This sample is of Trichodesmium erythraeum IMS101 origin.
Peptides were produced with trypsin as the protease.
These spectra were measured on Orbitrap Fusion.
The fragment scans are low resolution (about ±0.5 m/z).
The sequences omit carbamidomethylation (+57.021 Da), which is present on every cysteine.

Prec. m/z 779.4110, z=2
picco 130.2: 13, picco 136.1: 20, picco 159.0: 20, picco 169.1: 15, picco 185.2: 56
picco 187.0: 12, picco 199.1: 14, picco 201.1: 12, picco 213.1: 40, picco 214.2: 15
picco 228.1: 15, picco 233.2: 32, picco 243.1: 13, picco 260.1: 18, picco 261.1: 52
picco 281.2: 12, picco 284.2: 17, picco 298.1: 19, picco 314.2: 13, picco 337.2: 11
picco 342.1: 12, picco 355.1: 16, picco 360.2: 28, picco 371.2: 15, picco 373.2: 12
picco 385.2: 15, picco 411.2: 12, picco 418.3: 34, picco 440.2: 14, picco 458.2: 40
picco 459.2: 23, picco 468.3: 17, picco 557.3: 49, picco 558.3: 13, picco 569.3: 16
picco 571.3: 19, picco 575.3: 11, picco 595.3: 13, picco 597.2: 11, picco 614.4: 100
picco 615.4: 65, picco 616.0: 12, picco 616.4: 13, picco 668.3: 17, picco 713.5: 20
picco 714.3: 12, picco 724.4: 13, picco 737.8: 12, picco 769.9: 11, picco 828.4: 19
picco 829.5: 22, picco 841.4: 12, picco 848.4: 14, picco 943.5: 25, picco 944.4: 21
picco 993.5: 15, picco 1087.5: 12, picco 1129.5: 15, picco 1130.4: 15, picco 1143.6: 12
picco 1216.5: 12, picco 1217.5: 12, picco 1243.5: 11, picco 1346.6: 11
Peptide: IVESWDDVPVSALK [high]
Modified residues: none | Elemental formula: C71H112N16O23 | Precursor error: -0.8 ppm | Intensity explained: 32% | Protein: Uncharacterized protein (Tery_4424, Q10WG2) | Taxon: Trichodesmium erythraeum | Precursor neutral mass: 1556.807 Da | Residues the ladder does not order: I1-V2, P9-V10, S11-A12, L13-K14
Peak assignments: y6 at 614.4; a2 at 185.2; b2 at 213.1; y4 at 418.3; y9 at 943.5; y7 at 713.5; imm W at 159.0; y8 at 828.4; y2 at 260.1; y10 at 1129.5; a3 or y3-NH3 at 314.2; y11 at 1216.5; b3 at 342.1; y7 13C at 714.3; b4-H2O at 411.2; b5-H2O at 597.2